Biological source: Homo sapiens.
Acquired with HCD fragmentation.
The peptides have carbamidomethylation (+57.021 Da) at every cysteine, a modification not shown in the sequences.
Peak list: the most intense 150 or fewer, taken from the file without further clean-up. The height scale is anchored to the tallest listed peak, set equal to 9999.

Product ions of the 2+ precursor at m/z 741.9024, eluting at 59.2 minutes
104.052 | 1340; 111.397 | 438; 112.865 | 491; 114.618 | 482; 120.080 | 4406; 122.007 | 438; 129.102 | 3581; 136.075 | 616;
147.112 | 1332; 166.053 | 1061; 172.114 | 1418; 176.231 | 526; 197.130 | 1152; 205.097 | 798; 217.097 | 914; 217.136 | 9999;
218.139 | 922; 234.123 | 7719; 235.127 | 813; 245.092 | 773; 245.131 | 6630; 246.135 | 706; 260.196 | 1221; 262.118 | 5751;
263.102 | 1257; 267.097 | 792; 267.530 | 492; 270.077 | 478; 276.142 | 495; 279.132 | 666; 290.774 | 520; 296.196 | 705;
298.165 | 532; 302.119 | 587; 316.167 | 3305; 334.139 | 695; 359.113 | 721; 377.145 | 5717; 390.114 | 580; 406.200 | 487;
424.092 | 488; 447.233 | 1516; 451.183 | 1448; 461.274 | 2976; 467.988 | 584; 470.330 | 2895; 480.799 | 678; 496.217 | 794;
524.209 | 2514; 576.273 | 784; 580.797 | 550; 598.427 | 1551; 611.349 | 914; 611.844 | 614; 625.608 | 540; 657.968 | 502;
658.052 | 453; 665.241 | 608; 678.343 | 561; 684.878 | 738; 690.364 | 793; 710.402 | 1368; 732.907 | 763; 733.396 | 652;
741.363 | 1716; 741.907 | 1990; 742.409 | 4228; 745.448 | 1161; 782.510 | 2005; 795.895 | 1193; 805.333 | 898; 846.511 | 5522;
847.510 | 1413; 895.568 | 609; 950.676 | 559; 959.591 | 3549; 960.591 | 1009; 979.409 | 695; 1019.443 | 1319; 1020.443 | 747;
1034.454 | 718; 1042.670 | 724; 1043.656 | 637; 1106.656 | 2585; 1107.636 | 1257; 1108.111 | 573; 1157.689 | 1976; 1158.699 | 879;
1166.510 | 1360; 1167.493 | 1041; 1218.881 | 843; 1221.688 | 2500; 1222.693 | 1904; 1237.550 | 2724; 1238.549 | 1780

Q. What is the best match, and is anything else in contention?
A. NFDFITM(ox)KPILK, near certain, 99%

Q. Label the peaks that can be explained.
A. imm(M) (104.052); imm(F) (120.080); y1-H2O (129.102); y1 (147.112); a2 (234.123); a2 isotope (235.127); b2-NH3 (245.092); y2 (260.196); b2 (262.118); internal FD (263.102); b3 (377.145); y4 (470.330); a4 (496.217); b4 (524.209); y5 (598.427); y10 2+ (611.349); y11 2+ (684.878); p-NH3 2+ (733.396); p 2+ (741.907); y7-CH4SO (782.510); y7 (846.511); y7 isotope (847.510); y8 (959.591); y8 isotope (960.591); y9 (1106.656); y10-CH4SO (1157.689); y10-CH4SO isotope (1158.699); y10 (1221.688); y10 isotope (1222.693)

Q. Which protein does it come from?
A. Phospholipase B-like 1 (PLBD1, Q6P4A8), residues 538 to 549.

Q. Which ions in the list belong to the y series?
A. y1, y2, y4, y5, y7, y8, y9, y10 and y11.